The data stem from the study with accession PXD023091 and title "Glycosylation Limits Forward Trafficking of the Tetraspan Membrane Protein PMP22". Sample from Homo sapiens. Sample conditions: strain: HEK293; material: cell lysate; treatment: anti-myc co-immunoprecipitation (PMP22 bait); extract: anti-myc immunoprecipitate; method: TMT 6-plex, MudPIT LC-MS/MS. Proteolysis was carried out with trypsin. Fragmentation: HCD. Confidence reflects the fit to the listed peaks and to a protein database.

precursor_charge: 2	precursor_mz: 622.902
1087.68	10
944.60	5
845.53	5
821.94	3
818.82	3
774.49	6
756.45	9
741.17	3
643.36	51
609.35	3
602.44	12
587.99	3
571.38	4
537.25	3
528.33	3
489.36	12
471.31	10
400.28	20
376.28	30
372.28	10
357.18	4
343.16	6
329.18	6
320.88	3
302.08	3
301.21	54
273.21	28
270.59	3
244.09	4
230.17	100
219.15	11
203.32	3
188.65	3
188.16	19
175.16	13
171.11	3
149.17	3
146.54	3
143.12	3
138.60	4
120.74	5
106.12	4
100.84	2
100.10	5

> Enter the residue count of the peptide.
Peptide length = 8 residues.

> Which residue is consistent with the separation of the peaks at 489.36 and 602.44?
They sit 113.08 apart, and that matches leucine or isoleucine (L/I) (residue mass 113.08).

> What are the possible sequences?
(tmt)-AVAGDIIK(tmt)
Confidence: 0.99

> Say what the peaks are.
y(1) +K(tmt) at 376.28, y(2) +I at 489.36, y(3) +I at 602.44, y(5) +GD at 774.49, y(6) +A at 845.53, y(7) +V at 944.60, b(1) +(tmt)-A at 301.21, b(2) +V at 400.28, b(3) +A at 471.31, b(4) +G at 528.33, b(5) +D at 643.36, b(6) +I at 756.45, a(1) at 273.21, a(2) at 372.28, internal VA-CO at 143.12, internal VA at 171.11, internal AGD at 244.09, internal VAGD at 343.16, internal AGDI at 357.18, cleaved tag at 230.17